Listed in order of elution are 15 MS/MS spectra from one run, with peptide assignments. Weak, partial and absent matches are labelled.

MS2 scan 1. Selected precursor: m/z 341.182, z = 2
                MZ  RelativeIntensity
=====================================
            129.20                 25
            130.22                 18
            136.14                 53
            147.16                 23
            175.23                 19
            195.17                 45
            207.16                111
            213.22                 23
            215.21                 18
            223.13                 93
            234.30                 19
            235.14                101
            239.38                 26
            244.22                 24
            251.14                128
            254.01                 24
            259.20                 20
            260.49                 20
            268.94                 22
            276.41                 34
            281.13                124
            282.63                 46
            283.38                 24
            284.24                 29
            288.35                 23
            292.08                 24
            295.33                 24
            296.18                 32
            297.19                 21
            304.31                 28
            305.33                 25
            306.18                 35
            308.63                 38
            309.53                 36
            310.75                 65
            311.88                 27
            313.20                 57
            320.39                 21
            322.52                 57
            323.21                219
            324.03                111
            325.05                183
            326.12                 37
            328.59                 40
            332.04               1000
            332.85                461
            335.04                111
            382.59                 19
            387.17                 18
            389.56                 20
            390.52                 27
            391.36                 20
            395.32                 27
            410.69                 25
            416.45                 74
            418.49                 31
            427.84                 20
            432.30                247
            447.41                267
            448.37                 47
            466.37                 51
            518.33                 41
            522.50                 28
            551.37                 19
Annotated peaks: none made
Suggested sequence: unidentified
Observed mass: 680.349 Da

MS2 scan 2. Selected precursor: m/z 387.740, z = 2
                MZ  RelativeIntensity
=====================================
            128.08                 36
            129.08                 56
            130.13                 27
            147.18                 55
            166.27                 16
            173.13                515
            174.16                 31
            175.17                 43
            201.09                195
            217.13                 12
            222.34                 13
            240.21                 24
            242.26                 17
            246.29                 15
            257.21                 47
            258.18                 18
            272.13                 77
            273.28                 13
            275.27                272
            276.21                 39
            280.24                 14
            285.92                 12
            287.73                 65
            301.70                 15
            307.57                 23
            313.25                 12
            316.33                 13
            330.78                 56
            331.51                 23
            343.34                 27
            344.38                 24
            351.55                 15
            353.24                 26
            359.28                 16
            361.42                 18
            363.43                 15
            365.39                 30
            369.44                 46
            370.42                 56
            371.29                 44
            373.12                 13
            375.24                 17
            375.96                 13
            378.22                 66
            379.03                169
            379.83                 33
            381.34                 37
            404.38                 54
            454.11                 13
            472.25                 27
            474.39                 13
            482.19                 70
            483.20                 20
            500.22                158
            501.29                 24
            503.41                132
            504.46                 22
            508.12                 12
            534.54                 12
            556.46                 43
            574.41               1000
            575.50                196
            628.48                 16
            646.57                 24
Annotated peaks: 147.18 is y1; 173.13 is a2; 201.09 is b2; 257.21 is y2-H2O; 272.13 is b3; 275.27 is y2; 287.73 is y5^2; 353.24 is b4-H2O; 371.29 is b4; 379.03 is parent-H2O^2; 404.38 is y3; 500.22 is b5; 501.29 is b5 iso1; 503.41 is y4; 504.46 is y4 iso1; 556.46 is y5-H2O; 574.41 is y5; 575.50 is y5 iso1
Suggested sequence: SIAVEKK, 98%
Observed mass: 773.465 Da

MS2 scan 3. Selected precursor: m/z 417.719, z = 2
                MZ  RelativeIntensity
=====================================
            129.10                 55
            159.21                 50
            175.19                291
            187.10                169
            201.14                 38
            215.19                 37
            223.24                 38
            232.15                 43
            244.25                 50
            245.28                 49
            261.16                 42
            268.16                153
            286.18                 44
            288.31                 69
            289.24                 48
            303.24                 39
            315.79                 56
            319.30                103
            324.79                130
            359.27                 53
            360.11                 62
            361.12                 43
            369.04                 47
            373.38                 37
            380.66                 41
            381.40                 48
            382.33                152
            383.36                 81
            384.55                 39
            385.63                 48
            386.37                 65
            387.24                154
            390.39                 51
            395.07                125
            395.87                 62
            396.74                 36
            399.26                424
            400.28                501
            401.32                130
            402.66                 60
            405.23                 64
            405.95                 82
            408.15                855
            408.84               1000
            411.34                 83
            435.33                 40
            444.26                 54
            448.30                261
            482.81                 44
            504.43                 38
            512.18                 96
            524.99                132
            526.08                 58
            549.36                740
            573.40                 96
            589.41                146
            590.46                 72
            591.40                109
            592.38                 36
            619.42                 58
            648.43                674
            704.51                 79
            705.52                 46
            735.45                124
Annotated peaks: 159.21 is a2; 175.19 is y1; 187.10 is b2; 215.19 is y2-NH3; 232.15 is y2; 268.16 is b3-H2O; 286.18 is b3; 319.30 is y3; 324.79 is y6^2; 387.24 is b4; 408.84 is parent-H2O^2; 448.30 is y4; 549.36 is y5; 648.43 is y6; 735.45 is y7
Suggested sequence: VSVTESGR, 98%
Source protein: Metalloendopeptidase (A0A8W8NYR4)
Location: 999-1006
Observed mass: 833.423 Da

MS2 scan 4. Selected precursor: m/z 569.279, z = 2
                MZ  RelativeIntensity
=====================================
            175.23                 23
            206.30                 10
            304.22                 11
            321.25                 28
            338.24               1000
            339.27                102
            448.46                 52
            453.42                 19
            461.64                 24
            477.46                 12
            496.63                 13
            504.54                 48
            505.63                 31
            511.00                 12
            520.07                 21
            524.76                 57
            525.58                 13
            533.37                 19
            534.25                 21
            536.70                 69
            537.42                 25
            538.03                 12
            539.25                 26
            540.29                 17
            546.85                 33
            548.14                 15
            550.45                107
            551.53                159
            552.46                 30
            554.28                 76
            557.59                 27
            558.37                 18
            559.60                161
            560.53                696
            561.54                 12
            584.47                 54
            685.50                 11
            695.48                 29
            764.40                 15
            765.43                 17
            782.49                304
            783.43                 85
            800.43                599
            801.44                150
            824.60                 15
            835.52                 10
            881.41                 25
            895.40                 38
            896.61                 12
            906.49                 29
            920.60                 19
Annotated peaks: 175.23 is y1; 321.25 is y2-NH3; 338.24 is y2; 448.46 is y7^2; 539.25 is b5-H2O; 560.53 is parent-H2O^2; 695.48 is y5; 782.49 is b7-H2O; 800.43 is b7; 801.44 is b7 iso1; 895.40 is y7
Suggested sequence: EIAENKDYR, 90%
Observed mass: 1136.543 Da

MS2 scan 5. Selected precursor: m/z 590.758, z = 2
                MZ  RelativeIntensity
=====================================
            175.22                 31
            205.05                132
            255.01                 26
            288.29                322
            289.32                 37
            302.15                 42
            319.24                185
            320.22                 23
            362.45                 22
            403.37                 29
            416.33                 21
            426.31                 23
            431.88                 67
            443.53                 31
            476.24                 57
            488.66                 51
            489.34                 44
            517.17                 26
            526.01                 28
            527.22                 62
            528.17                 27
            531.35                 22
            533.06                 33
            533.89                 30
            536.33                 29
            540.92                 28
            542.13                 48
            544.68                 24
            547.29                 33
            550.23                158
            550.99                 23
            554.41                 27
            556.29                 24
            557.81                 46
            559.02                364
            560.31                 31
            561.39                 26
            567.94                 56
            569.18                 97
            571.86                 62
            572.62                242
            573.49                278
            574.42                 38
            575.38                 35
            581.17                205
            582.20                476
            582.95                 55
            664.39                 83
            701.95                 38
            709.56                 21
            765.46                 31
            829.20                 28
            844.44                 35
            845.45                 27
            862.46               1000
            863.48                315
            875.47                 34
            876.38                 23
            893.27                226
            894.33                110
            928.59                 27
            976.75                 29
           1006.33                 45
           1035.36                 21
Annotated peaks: 175.22 is y1; 205.05 is b2; 288.29 is y2; 302.15 is b3-NH3; 319.24 is b3; 403.37 is y3; 416.33 is b4; 550.23 is y4; 582.20 is parent-H2O^2; 664.39 is y5; 765.46 is y6; 844.44 is y7-H2O; 862.46 is y7; 863.48 is y7 iso1; 893.27 is b8; 894.33 is b8 iso1; 1006.33 is b9
Suggested sequence: M[+15.9949]GNPTNM[+15.9949]DIR, 99%
Observed mass: 1179.501 Da

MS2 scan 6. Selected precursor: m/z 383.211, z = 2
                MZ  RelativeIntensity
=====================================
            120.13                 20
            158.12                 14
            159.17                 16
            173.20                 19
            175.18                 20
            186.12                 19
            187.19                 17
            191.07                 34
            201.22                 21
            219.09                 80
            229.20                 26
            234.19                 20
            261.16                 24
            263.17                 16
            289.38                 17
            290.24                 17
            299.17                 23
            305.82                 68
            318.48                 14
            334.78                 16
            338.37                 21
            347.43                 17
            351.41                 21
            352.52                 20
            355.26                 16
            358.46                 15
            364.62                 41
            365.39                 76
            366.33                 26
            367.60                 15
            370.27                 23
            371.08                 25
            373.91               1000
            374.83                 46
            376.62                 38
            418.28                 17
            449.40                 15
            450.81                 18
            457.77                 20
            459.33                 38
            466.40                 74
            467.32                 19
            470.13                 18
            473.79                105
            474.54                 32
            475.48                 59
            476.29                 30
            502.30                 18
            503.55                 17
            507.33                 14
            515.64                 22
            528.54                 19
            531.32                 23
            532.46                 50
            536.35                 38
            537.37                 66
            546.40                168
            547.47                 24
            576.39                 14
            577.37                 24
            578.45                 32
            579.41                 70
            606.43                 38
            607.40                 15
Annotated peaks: none made
Suggested sequence: none found
Observed mass: 764.407 Da

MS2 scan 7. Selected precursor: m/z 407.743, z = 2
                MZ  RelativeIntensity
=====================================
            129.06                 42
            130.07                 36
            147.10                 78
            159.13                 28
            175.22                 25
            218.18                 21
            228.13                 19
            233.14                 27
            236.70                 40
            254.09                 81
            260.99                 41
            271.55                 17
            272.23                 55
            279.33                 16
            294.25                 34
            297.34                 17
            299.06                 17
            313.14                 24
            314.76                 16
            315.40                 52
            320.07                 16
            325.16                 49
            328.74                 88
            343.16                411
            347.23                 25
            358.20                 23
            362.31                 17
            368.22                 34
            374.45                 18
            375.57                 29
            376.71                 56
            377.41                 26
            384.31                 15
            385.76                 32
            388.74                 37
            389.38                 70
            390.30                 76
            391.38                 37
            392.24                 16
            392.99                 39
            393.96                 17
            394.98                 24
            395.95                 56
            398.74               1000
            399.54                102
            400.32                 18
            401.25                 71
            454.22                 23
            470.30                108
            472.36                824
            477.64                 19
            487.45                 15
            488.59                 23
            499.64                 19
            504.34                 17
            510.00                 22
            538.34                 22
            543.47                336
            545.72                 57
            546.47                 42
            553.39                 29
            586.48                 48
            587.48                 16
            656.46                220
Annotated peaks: none made
Suggested sequence: no confident match
Observed mass: 813.471 Da

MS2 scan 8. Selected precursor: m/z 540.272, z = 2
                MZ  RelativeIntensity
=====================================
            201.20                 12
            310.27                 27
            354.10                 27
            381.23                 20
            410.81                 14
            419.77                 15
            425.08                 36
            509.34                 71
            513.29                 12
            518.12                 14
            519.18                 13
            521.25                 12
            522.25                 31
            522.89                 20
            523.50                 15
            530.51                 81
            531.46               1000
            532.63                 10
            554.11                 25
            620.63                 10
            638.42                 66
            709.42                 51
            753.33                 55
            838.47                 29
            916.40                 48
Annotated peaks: 310.27 is y2; 354.10 is b3-NH3; 381.23 is y3; 509.34 is y4; 531.46 is parent-H2O^2; 638.42 is y5; 709.42 is y6; 753.33 is b7-NH3; 838.47 is y7; 916.40 is b8-NH3
Suggested sequence: QLEAEQAYK, 98%
Observed mass: 1078.529 Da

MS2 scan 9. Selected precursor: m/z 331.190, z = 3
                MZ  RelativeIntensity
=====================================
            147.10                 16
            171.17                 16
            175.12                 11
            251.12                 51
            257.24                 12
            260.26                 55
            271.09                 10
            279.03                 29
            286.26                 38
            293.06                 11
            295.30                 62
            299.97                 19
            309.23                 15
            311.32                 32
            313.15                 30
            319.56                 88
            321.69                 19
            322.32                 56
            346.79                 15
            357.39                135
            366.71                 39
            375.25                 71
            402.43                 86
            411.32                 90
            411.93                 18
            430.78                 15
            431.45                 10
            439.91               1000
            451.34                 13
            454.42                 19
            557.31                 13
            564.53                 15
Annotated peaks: 322.32 is y2; 402.43 is y6-H2O^2; 411.32 is y6^2; 439.91 is y7^2
Suggested sequence: LGEKLEFR, 95%
Observed mass: 990.548 Da

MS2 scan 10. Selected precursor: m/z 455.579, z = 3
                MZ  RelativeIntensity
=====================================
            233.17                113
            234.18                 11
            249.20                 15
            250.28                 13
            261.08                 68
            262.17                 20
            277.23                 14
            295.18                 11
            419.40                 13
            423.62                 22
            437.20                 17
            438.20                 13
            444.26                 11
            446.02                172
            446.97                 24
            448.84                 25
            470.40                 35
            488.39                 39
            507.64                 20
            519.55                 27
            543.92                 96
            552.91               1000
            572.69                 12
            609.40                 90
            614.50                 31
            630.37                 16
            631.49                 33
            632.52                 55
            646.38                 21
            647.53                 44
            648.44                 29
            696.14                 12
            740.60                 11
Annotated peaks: 233.17 is a2; 261.08 is b2; 470.40 is y4; 543.92 is y9-H2O^2; 552.91 is y9^2; 609.40 is y10^2
Suggested sequence: FIEETFKPPTR, 80% / other, 20%
Observed mass: 1363.715 Da

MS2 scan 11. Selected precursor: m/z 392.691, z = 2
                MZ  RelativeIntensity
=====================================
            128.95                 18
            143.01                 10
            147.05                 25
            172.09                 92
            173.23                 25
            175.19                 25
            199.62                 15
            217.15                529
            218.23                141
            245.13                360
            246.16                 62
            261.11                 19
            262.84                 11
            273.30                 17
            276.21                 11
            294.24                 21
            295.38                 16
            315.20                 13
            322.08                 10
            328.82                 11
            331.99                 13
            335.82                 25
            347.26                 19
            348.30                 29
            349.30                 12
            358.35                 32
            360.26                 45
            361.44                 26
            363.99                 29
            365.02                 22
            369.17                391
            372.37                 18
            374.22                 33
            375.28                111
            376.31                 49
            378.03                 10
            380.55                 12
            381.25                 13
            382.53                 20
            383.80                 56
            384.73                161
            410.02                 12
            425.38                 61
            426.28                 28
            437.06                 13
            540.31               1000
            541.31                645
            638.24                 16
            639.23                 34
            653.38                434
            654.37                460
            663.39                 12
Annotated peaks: none made
Suggested sequence: none found
Observed mass: 783.367 Da

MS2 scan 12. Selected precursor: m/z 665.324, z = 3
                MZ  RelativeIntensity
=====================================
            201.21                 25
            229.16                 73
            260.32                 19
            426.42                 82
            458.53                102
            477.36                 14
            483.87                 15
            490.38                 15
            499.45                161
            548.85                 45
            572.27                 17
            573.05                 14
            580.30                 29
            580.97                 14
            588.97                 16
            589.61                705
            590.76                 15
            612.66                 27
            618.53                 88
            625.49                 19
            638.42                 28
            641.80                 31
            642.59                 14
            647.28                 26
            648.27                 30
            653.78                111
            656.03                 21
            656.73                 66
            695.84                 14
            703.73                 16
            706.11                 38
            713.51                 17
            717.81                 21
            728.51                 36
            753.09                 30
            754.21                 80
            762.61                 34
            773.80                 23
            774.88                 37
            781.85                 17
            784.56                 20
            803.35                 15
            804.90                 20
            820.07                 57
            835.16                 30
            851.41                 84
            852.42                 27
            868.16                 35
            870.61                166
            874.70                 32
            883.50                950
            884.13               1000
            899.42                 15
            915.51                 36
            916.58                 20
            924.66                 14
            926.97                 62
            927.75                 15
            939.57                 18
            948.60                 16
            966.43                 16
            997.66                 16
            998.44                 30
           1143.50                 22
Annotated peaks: 201.21 is a2; 229.16 is b2; 426.42 is y7^2; 580.30 is a6; 589.61 is y15^3; 754.21 is y6; 835.16 is y14^2; 851.41 is y7; 852.42 is y7 iso1; 868.16 is b15^2; 883.50 is y15^2; 915.51 is b16-H2O^2; 1143.50 is b10
Suggested sequence: VEPPKGWSFDPESYDLK, 98%
Observed mass: 1992.950 Da

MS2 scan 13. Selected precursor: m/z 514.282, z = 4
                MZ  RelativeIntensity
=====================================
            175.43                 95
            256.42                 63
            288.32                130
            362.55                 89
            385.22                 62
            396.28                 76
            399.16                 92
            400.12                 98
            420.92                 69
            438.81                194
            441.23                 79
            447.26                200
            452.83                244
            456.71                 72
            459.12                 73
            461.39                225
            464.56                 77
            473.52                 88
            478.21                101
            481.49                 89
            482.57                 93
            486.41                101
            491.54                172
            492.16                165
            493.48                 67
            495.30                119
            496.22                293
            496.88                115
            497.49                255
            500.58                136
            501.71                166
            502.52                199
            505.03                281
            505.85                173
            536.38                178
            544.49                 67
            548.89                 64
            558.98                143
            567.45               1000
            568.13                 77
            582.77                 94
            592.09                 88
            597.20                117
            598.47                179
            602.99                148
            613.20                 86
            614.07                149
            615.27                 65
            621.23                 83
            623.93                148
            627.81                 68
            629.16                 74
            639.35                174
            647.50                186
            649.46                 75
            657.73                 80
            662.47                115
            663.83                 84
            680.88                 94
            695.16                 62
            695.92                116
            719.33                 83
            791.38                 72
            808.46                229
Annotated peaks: 461.39 is b8^2; 536.38 is y4; 567.45 is y9^2; 623.93 is y10^2; 639.35 is b11^2; 680.88 is y11^2; 695.92 is b12^2; 791.38 is b7-NH3; 808.46 is b7
Suggested sequence: SIHLNENILKDLQQFNK, 85% / other, 15%
Observed mass: 2053.099 Da

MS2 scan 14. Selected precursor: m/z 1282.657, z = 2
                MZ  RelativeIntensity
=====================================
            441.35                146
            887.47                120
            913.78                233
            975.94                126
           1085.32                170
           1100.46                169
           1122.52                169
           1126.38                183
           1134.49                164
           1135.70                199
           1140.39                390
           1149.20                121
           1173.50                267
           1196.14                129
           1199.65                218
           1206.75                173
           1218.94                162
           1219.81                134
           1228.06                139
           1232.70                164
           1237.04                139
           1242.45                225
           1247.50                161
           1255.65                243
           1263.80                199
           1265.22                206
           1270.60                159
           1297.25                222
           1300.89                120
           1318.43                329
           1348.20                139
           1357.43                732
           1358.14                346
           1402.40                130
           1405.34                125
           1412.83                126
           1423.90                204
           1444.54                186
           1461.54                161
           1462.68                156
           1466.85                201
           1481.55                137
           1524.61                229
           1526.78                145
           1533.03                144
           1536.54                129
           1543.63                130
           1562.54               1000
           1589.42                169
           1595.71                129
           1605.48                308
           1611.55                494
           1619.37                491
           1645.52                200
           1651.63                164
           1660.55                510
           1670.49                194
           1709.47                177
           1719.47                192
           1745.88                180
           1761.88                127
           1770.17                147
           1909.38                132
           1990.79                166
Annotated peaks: none made
Suggested sequence: no reliable match
Observed mass: 2563.299 Da

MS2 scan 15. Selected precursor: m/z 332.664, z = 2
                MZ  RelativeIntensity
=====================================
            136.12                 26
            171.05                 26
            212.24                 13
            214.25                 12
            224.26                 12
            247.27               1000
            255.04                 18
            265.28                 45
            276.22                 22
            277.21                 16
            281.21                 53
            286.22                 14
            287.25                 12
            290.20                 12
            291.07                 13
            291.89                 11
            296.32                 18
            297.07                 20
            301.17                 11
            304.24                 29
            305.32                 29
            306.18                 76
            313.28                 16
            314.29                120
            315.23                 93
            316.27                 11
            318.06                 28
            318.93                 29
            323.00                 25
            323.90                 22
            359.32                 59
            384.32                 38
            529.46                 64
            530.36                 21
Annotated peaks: none made
Suggested sequence: no reliable match
Observed mass: 663.313 Da

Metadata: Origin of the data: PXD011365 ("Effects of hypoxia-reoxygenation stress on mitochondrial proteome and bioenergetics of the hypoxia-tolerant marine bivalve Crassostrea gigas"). The specimen is from Magallana gigas. Conditions of this sample: material: gill mitochondria. The proteins had been digested by trypsin. MS/MS fragmentation: CID. MS2 resolution: low (0.5 m/z tolerance).